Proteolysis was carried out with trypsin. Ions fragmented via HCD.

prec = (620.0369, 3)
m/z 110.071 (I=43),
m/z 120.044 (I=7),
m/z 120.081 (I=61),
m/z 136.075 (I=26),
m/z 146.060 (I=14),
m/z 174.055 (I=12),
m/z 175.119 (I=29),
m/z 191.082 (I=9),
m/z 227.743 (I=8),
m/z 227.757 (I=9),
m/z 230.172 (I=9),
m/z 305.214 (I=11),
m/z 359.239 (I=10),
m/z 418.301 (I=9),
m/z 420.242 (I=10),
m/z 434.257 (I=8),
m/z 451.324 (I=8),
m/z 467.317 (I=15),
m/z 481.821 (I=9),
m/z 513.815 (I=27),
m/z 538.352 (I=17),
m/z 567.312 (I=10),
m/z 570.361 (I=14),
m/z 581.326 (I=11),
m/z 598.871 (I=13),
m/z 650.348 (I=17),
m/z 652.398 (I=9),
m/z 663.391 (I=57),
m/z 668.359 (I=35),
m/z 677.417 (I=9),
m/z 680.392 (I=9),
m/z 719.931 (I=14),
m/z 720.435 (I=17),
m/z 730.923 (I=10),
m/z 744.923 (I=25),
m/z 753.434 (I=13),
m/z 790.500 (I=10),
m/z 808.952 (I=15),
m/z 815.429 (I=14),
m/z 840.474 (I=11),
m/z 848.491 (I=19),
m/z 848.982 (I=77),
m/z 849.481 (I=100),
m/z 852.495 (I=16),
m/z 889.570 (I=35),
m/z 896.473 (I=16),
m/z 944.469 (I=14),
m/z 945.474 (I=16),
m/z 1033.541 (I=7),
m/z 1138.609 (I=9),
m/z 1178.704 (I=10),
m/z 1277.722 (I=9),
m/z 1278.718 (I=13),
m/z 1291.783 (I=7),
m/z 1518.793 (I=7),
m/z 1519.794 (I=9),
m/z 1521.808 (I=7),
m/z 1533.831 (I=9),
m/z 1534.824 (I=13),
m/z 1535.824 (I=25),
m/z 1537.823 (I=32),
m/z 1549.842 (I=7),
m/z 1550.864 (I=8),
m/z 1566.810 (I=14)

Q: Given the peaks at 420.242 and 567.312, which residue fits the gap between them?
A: Between the peaks lies a gap of 147.070, matching phenylalanine (F), for which the residue mass is 147.068.

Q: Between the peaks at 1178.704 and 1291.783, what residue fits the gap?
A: Delta = 113.079; match: leucine or isoleucine (L/I) (residue mass 113.084).

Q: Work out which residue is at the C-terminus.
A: R, that is, arginine.

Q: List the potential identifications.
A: (+304.21)-DFLSELELK(+304.21)R
Confidence: 99%

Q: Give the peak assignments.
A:
ion	m/z
imm F	120.081
y1	175.119
whole tag	305.214
b1	420.242
y5 2+	481.821
b2	567.312
a3	652.398
b3	680.392
y9 2+	719.931
y9 2+ iso1	720.435
b5	896.473
b7	1138.609
y7	1178.704
y8	1291.783

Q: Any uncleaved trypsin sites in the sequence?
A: 1 (after K9).